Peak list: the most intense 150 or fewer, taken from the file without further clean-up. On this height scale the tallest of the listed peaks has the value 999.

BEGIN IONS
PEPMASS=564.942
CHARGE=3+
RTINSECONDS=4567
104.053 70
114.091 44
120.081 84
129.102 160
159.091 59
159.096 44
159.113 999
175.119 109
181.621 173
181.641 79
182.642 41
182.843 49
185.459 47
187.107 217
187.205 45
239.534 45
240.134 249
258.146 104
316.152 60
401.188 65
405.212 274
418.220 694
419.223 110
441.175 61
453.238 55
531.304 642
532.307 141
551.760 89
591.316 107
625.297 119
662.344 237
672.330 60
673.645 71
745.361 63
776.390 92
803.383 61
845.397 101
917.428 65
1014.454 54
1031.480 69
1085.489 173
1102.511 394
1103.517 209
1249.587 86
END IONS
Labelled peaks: 175.119 (y1 +R), 418.220 (y3 +GW), 531.304 (y4 +L), 662.344 (y5 +M), 776.390 (y6 +N), 1102.511 (y9 +PDN), 551.760 (y9++), 1249.587 (y10 +F), 625.297 (y10++), 187.107 (b2 +SV), 316.152 (b3 +E), 591.316 (b5 +KF), 917.428 (b8 +PDN), 1031.480 (b9 +N), 401.188 (y3-NH3), 1085.489 (y9-NH3), 1014.454 (b9-NH3), 159.113 (a2), 240.134 (internal-EK-H2O), 258.146 (internal-EK), 405.212 (internal-EKF), 441.175 (internal-PDNN), 104.053 (M immonium), 120.081 (F immonium), 159.091 (W immonium), 419.223 (y3 isotope), 532.307 (y4 isotope), 1103.517 (y9 isotope)
ID: SVEKFPDNNMLGWR, probability 0.99
Modifications: none
Molecular formula: C75H113N21O22S
Theoretical neutral mass: 1691.8090 Da
Bonds covered: 9 of 13
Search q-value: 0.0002
Neutral mass: 1691.804 Da
Order not shown by the fragments: S1-V2, P6-N8, G12-W13

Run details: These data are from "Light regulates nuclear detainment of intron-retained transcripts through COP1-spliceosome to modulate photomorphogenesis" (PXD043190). Species: Arabidopsis thaliana. Experimental condition: genotype: DCS3 overexpression (HA tag); treatment: immunoprecipitation bait DCS3 (HA tag). Enzyme used for proteolysis: trypsin. Precursors were fragmented using HCD; instrument: Orbitrap Fusion.